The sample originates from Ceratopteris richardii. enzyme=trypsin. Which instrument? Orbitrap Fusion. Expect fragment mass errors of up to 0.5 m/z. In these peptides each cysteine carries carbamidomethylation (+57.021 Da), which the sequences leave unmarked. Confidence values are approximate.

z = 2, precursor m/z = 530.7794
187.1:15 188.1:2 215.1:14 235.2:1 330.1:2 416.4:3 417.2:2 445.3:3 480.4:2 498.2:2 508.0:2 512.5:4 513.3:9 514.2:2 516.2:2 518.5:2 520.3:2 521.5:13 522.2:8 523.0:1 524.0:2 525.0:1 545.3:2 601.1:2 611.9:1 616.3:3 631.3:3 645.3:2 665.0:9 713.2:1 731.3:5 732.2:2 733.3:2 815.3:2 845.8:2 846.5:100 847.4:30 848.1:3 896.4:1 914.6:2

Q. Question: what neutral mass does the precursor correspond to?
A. 1059.544 Da, from (m/z − 1.00728) × 2.

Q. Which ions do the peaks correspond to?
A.
- 416.4: y4
- 545.3: y5 +E
- 616.3: y6 +A
- 731.3: y7 +D
- 846.5: y8 +D
- 215.1: b2 +TI
- 330.1: b3 +D
- 445.3: b4 +D
- 516.2: b5 +A
- 645.3: b6 +E
- 914.6: b9 +GLV
- 498.2: b5-H2O
- 187.1: a2
- 732.2: y7 M+1
- 847.4: y8 M+1

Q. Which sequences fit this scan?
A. TIDDAEGLVK, very high, 99%

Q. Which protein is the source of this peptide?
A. Dihydrolipoyl dehydrogenase (KP509_15G030200, A0A8T2T6V8), residues 440 to 449.